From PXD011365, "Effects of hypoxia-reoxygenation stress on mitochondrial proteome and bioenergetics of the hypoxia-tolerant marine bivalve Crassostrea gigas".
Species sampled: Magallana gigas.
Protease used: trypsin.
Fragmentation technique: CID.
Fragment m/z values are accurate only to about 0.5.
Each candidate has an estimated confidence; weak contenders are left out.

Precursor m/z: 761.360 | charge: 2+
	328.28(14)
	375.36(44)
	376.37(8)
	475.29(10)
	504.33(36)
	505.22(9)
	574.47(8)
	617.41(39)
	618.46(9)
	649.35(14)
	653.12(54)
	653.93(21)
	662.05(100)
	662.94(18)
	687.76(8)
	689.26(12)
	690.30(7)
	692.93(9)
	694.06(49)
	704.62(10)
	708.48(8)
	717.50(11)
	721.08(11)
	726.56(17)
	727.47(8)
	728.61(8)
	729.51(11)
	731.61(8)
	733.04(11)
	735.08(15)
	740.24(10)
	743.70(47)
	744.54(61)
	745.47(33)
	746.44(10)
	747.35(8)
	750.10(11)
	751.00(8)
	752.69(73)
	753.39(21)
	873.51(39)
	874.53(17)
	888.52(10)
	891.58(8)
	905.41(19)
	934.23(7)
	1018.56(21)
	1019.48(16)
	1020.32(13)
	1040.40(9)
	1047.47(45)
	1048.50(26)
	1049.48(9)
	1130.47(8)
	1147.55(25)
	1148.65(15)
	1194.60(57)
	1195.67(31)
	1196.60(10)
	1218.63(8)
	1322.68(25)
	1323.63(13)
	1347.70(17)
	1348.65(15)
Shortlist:
- AQQFC(pam)QQLEAER - 0.90
Modifications: propionamide on C5
Share of listed intensity explained: 61%
Bond coverage: 10 of 11
Precursor neutral mass: 1520.705 Da
Residues the ladder does not order: A1-Q2
Peak annotations: 662.05 -> y10^2 | 752.69 -> precursor-H2O^2 | 1194.60 -> y9 | 1047.47 -> y8 | 375.36 -> y3 | 617.41 -> y5 | 873.51 -> y7 | 504.33 -> y4 | 745.47 -> y6 | 1195.67 -> y9 iso1 | 1048.50 -> y8 iso1 | 1147.55 -> b9 | 1322.68 -> y10 | 1018.56 -> b8 | 905.41 -> b7 | 1347.70 -> b11 | 874.53 -> y7 iso1 | 1019.48 -> b8 iso1 | 1148.65 -> b9 iso1 | 1348.65 -> b11 iso1 | 328.28 -> b3 | 649.35 -> b5 | 1323.63 -> y10 iso1 | 475.29 -> b4 | 746.44 -> y6 iso1 | 888.52 -> b7-NH3 | 505.22 -> y4 iso1 | 618.46 -> y5 iso1 | 1218.63 -> b10 | 376.37 -> y3 iso1 | 1130.47 -> b9-NH3